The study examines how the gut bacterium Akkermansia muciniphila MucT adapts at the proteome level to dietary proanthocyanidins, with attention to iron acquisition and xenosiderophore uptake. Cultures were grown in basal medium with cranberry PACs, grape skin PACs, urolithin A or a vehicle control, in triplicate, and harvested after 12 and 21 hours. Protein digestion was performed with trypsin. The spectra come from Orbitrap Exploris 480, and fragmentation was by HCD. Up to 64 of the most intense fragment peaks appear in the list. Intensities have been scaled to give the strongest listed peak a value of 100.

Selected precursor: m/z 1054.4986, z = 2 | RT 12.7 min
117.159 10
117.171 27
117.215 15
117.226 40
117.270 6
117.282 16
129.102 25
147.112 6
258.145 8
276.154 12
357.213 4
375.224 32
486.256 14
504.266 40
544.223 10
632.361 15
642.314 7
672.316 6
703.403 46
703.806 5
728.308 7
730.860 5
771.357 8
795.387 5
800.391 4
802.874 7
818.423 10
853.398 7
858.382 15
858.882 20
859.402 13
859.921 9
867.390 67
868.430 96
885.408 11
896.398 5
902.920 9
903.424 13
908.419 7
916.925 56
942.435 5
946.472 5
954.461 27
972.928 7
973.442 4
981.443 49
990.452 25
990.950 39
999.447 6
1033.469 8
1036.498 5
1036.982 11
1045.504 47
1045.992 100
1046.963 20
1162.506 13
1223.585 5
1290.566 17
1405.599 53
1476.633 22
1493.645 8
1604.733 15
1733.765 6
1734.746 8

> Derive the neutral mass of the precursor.
2106.983 Da = 2 × (m/z − 1.00728).

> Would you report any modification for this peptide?
The answer is no.

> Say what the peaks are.
129.102 y1-H2O
147.112 y1
258.145 y2-H2O
276.154 y2
357.213 y3-H2O
375.224 y3
486.256 y4-H2O
504.266 y4
632.361 y5
642.314 b6
703.403 y6
771.357 b7
802.874 b15(2+)
818.423 y7
858.382 b16-H2O(2+)
858.882 b16-NH3(2+)
859.921 y15-NH3(2+)
867.390 b16(2+)
868.430 y15(2+)
885.408 b8
908.419 b17-NH3(2+)
916.925 b17(2+)
942.435 b9
946.472 y8
954.461 y17(2+)
972.928 b18-NH3(2+)
981.443 b18(2+)
999.447 b10
1045.504 p-H2O(2+)
1045.992 p-NH3(2+)
1162.506 b11
1223.585 y11
1290.566 b12
1405.599 b13
1476.633 b14
1604.733 b15
1733.765 b16

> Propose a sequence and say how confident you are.
* AEGDLRENGGYQDAKEVEK [0.99]

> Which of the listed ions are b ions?
b6, b7, b8, b9, b10, b11, b12, b13, b14, b15, b16, b17 and b18.

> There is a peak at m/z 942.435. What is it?
m/z 942.435, ion b9, the first 9 residues (AEGDLRENG), charge 1+.